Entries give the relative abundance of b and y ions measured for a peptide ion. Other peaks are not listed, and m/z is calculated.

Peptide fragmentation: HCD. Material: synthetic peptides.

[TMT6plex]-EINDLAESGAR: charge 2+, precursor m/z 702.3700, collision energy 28
175.1190 : 20 y1; 246.1561 : 1 y2; 303.1775 : 3 y3; 359.2128 : 35 b1; 390.2096 : 55 y4; 472.2969 : 14 b2
519.2521 : 2 y5; 586.3398 : 6 b3; 701.3668 : 70 b4; 703.3734 : 100 y7; 814.4508 : 9 b5; 818.4003 : 4 y8
885.4879 : 9 b6; 932.4432 : 9 y9; 1014.5305 : 23 b7; 1045.5272 : 13 y10; 1101.5625 : 3 b8; 1158.5840 : 3 b9
1229.6211 : 6 b10

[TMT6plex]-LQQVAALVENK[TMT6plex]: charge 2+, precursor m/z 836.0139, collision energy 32
343.2543 : 80 b1; 376.2757 : 40 y1; 471.3128 : 60 b2; 490.3187 : 68 y2; 599.3714 : 72 b3; 619.3613 : 60 y3
698.4398 : 80 b4; 718.4297 : 56 y4; 769.4769 : 56 b5; 831.5137 : 52 y5; 840.5141 : 64 b6; 902.5508 : 48 y6
953.5981 : 52 b7; 973.5880 : 100 y7; 1052.6665 : 44 b8; 1072.6564 : 44 y8; 1181.7091 : 36 b9; 1200.7150 : 36 y9
1295.7521 : 16 b10; 1328.7736 : 52 y10

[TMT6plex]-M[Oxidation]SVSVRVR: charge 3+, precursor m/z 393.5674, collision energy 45
175.1190 : 100 y1; 215.6479 : 1 y3++; 265.1821 : 10 y4++; 274.1874 : 58 y2; 308.6981 : 7 y5++; 358.2323 : 37 y6++
377.2056 : 7 b1; 401.7483 : 17 y7++; 464.2376 : 4 b2; 529.3569 : 2 y4; 616.3889 : 11 y5; 715.4573 : 2 y6
802.4894 : 3 y7

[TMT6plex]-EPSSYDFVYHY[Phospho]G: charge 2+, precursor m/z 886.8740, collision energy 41
319.0690 : 6 y2; 359.2128 : 76 b1; 456.1279 : 25 y3; 456.2656 : 6 b2; 543.2976 : 18 b3; 619.1912 : 8 y4
630.3297 : 28 b4; 793.3929 : 8 b5; 908.4199 : 100 b6; 1055.4883 : 35 b7; 1154.5568 : 12 b8

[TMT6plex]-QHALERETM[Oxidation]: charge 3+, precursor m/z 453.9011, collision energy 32
166.0532 : 35 y1; 248.1475 : 100 b2++; 267.1009 : 3 y2; 283.6660 : 44 b3++; 340.2081 : 6 b4++; 358.2288 : 62 b1
404.7294 : 5 b5++; 482.7799 : 6 b6++; 495.2877 : 83 b2; 547.3012 : 8 b7++; 552.2446 : 9 y4; 566.3248 : 25 b3
597.8251 : 21 b8++; 681.2872 : 38 y5; 794.3713 : 58 y6; 865.4084 : 24 y7

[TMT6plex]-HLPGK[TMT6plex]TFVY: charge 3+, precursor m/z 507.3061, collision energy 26
182.0812 : 15 y1; 240.6602 : 2 b2++; 281.1496 : 12 y2; 289.1866 : 1 b3++; 317.6974 : 2 b4++; 367.2291 : 20 b1
480.3132 : 35 b2; 496.3263 : 15 b5++; 520.8026 : 18 y7++; 546.8502 : 28 b6++; 577.3445 : 2 y8++; 620.3843 : 100 b7++
669.9185 : 43 b8++; 886.5236 : 1 y5; 943.5450 : 2 y6; 1040.5978 : 4 y7

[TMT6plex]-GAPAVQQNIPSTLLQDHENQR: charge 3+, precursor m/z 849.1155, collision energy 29
175.1190 : 4 y1; 287.1917 : 2 b1; 303.1775 : 2 y2; 342.1646 : 2 y5++; 358.2288 : 13 b2; 417.2205 : 7 y3
463.7074 : 2 y7++; 520.2494 : 4 y8++; 526.3187 : 52 b4; 546.2631 : 5 y4; 576.7914 : 2 y9++; 625.3871 : 75 b5
627.3153 : 2 y10++; 670.8313 : 2 y11++; 683.3220 : 35 y5; 719.3577 : 26 y12++; 753.4457 : 43 b6; 775.8997 : 2 y13++
798.3489 : 11 y6; 881.5042 : 12 b7; 926.4075 : 15 y7; 995.5472 : 38 b8; 1039.4916 : 16 y8; 1108.6312 : 21 b9
1152.5756 : 7 y9; 1253.6233 : 5 y10; 1340.6553 : 8 y11; 1437.7081 : 100 y12; 1550.7921 : 3 y13; 1664.8351 : 2 y14

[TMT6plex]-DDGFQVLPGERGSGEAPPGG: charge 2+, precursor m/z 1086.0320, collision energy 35
230.1135 : 34 y3; 327.1663 : 100 y4; 345.1971 : 22 b1; 398.2034 : 6 y5; 460.2241 : 60 b2; 517.2455 : 11 b3
664.3140 : 18 b4; 722.3751 : 6 b11++; 750.8859 : 1 b12++; 792.3726 : 48 b5; 794.4019 : 2 b13++; 822.9126 : 4 b14++
884.4221 : 10 y10; 887.4339 : 48 b15++; 891.4410 : 44 b6; 913.9370 : 2 y19++; 922.9525 : 24 b16++; 971.4788 : 14 b17++
1004.5250 : 42 b7; 1013.4647 : 2 y11; 1020.0052 : 1 b18++; 1048.5160 : 2 b19++; 1070.4861 : 5 y12; 1101.5778 : 1 b8
1158.5992 : 1 b9; 1167.5389 : 48 y13; 1280.6229 : 17 y14; 1287.6418 : 3 b10; 1379.6914 : 8 y15; 1507.7500 : 5 y16
1654.8184 : 2 y17; 1711.8398 : 14 y18; 1773.8605 : 5 b15; 1826.8668 : 4 y19; 1844.8976 : 4 b16; 1941.9504 : 1 b17

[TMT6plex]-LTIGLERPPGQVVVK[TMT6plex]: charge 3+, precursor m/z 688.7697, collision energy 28
343.2543 : 55 b1; 376.2757 : 64 y1; 444.3019 : 27 b2; 475.3441 : 36 y2; 506.8213 : 55 b7++; 526.8369 : 64 y8++
557.3860 : 18 b3; 574.4125 : 27 y3; 604.8875 : 27 y9++; 614.4075 : 18 b4; 632.3848 : 9 b10++; 669.4088 : 9 y10++
673.4810 : 18 y4; 696.4141 : 9 b11++; 727.4915 : 18 b5; 745.9482 : 9 b12++; 754.4615 : 55 y12++; 795.4825 : 18 b13++
811.0035 : 45 y13++; 845.0167 : 18 b14++; 856.5341 : 18 b6; 861.5274 : 100 y14++; 1012.6353 : 9 b7; 1052.6665 : 55 y8

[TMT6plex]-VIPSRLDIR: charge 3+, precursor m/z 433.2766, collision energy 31
175.1190 : 18 y1; 288.2030 : 56 y2; 329.2386 : 17 b1; 391.7579 : 7 b5++; 403.2299 : 8 y3; 428.7536 : 7 y7++
442.3227 : 37 b2; 448.3000 : 1 b6++; 485.2956 : 7 y8++; 505.8134 : 100 b7++; 516.3140 : 13 y4; 562.3555 : 7 b8++
626.4075 : 3 b4; 856.4999 : 7 y7

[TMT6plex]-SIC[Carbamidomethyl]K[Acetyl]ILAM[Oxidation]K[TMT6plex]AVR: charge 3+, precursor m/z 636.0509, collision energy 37
175.1190 : 100 y1; 274.1874 : 5 y2; 317.2022 : 36 b1; 345.2245 : 15 y3; 351.7448 : 27 y4++; 380.7149 : 36 b4++
430.2863 : 29 b2; 437.2569 : 14 b5++; 460.7811 : 5 y6++; 493.7990 : 6 b6++; 517.3231 : 8 y7++; 529.3175 : 5 b7++
573.8652 : 3 y8++; 590.3170 : 19 b3; 658.9179 : 3 y9++; 702.4824 : 9 y4; 738.9332 : 5 y10++; 760.4225 : 77 b4
795.4753 : 7 y11++; 816.9827 : 6 b10++; 866.5169 : 15 b11++; 873.5065 : 45 b5; 920.5549 : 4 y6; 986.5906 : 13 b6
1033.6389 : 6 y7; 1057.6277 : 10 b7

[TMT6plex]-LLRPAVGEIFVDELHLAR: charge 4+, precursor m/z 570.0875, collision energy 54
175.1190 : 78 y1; 246.1561 : 35 y2; 248.6532 : 21 y4++; 306.7234 : 9 b3++; 343.2543 : 46 b1; 359.2401 : 54 y3
390.7683 : 11 b5++; 440.3025 : 6 b6++; 456.3383 : 27 b2; 468.8132 : 19 b7++; 496.2990 : 35 y4; 533.3345 : 100 b8++
589.8766 : 9 b9++; 609.3831 : 11 y5; 612.4395 : 10 b3; 663.4108 : 4 b10++; 738.4257 : 9 y6; 853.4526 : 7 y7
936.6192 : 9 b7; 952.5211 : 3 y8; 1065.6617 : 35 b8; 1178.7458 : 3 b9